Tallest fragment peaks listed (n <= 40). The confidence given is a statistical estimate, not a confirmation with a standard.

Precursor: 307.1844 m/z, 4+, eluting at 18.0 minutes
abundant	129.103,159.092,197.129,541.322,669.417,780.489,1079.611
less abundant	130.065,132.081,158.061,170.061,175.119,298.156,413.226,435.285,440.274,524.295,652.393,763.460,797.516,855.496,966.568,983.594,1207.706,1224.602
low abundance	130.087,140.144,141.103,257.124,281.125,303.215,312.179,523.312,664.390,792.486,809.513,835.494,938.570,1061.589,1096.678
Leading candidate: ELWKKTHRK, 99%
Share of listed intensity explained: 61%
Species: Homo sapiens
Observed mass: 1224.708 Da
Residues the ladder does not order: none
Identified fragments: 159.09: immonium W | 541.32: y4 | 129.10: y1-H2O | 669.42: y5 | 780.49: y6-NH3 | 1079.61: b8 | 966.57: y7-NH3 | 797.52: y6 | 983.59: y7 | 652.39: y5-NH3 | 440.27: y3 | 524.30: y4-NH3 | 523.31: y4-H2O | 130.09: y1-NH3 | 303.22: y2 | 1096.68: y8

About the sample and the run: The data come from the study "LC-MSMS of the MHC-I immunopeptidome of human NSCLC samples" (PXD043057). The specimen is from Homo sapiens. Conditions of this sample: material: lung tumor tissue; clinical group: non-small cell lung carcinoma; extract: MHC class I immunoprecipitation (W6/32), eluted peptides. The peptides were measured without protease digestion. Instrument = orbitrap.